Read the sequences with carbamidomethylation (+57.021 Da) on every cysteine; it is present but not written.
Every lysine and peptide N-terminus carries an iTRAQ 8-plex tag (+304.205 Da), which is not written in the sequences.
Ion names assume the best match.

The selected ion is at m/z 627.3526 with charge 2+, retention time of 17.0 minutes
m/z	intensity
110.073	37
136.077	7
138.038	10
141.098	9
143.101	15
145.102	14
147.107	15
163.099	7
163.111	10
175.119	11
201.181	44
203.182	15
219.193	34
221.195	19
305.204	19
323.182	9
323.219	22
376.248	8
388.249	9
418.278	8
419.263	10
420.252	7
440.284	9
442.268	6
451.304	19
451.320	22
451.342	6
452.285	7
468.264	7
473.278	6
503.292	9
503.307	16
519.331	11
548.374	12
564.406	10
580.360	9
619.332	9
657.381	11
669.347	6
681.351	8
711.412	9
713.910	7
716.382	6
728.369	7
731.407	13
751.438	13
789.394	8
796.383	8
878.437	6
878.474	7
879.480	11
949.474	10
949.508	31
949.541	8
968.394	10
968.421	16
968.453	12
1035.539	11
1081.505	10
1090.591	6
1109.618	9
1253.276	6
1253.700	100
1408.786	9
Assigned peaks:
* 175.119 = y1 +R
* 503.292 = y4 +QVT
* 731.407 = y6 +ID
* 878.474 = y7 +F
* 376.248 = b1 +A
* 751.438 = b4 +FID
* 879.480 = b5 +Q
Ranked matches:
1. AFIDQVTR (fairly confident)
Mass error: -14.0 ppm | Cleavages seen: 5 of 7 | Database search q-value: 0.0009 | Order taken from the database: I3-D4, V6-T7

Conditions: The material is from Arachis hypogaea. Sample details: run type: fraction series; material: shell; extract: high-pH reversed-phase peptide fraction; itraq channels: mixed treatment conditions. Digested with trypsin. Mass spectrometer: TripleTOF 5600.